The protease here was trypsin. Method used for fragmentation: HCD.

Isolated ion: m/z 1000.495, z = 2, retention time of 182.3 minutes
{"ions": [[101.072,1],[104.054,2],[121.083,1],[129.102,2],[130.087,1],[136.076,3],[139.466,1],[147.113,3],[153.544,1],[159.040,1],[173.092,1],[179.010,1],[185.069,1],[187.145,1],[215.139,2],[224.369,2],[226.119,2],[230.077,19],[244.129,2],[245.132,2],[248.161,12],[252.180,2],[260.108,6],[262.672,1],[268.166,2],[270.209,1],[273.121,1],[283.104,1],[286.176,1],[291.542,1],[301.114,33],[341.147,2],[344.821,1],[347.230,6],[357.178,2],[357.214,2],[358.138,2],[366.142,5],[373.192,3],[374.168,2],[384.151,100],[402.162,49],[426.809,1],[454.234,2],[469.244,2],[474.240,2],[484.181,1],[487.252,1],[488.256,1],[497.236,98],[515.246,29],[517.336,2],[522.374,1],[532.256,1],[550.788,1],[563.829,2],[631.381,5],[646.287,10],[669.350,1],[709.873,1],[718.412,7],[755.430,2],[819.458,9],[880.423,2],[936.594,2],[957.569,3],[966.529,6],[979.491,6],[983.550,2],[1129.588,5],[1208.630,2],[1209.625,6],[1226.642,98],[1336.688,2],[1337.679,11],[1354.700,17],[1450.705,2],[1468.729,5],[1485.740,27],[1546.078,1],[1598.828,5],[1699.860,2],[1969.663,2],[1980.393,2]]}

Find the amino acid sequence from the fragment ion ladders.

Charge 2+ and m/z 1000.495 put the neutral mass of the precursor at 1998.975 Da.

From the C-terminus, the y series, with water plus one proton (19.018) as its origin:
y1 147.113: +128.095 = K
y2 248.161: +101.048 = T
y3 347.230: +99.069 = V
y5 517.336: +170.106 = a mass that would fit A + V, or G + L/I
y6 631.381: +114.045 = N
y7 718.412: +87.031 = S
y8 819.458: +101.046 = T
y9 966.529: +147.071 = F
y10 1129.588: +163.059 = Y
y11 1226.642: +97.054 = P
y12 1354.700: +128.058 = Q
y13 1485.740: +131.040 = M
y14 1598.828: +113.088 = L/I
y15 1699.860: +101.032 = T
Last y ion to MH+: 300.12 = a mass that would fit H + Y, or N + W

Reading the b ions from the N-terminus, with a proton (1.007) as the start:
b1 159.040: +158.033 = D with the terminal +43.01
b2 230.077: +71.037 = A
b3 301.114: +71.037 = A
b4 402.162: +101.048 = T
b5 515.246: +113.084 = L/I
b6 646.287: +131.041 = M

So far the sequence reads (carb)-DAATLMQPYFTSN<gap 170.106>VTK, with masses in place of the unread parts. L is written for L/I.

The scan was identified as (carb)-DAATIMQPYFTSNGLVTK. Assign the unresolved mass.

GL weighs 170.106, for the gap of 170.106.
Whole peptide: calculated 1998.972 Da, measured 1998.975.

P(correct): 0.99
Peak identities: y1 at 147.113; y2 at 248.161; y3 at 347.230; y5 at 517.336; y6 at 631.381; y7 at 718.412; y8 at 819.458; y9 at 966.529; y10 at 1129.588; y11 at 1226.642; y12 at 1354.700; y13 at 1485.740; y14 at 1598.828; y15 at 1699.860; b1 at 159.040; b2 at 230.077; b3 at 301.114; b4 at 402.162; b5 at 515.246; b6 at 646.287; y1-H2O at 129.102; y1-NH3 at 130.087; y11-H2O at 1208.630; y11-NH3 at 1209.625; y12-H2O at 1336.688; y12-NH3 at 1337.679; b3-H2O at 283.104; b4-H2O at 384.151; b5-H2O at 497.236; a3 at 273.121; a4 at 374.168; a5 at 487.252; int(AT) at 173.092; int(TI-CO) at 187.145; int(TI) at 215.139; int(QP) at 226.119; int(AAT) at 244.129; int(IM) at 245.132; int(MQ) at 260.108; int(ATI-H2O) at 268.166; int(ATI) at 286.176; int(AATI) at 357.214; int(IMQ) at 373.192; int(TIMQ) at 474.240; imm. Q at 101.072; imm. M at 104.054; imm. Y at 136.076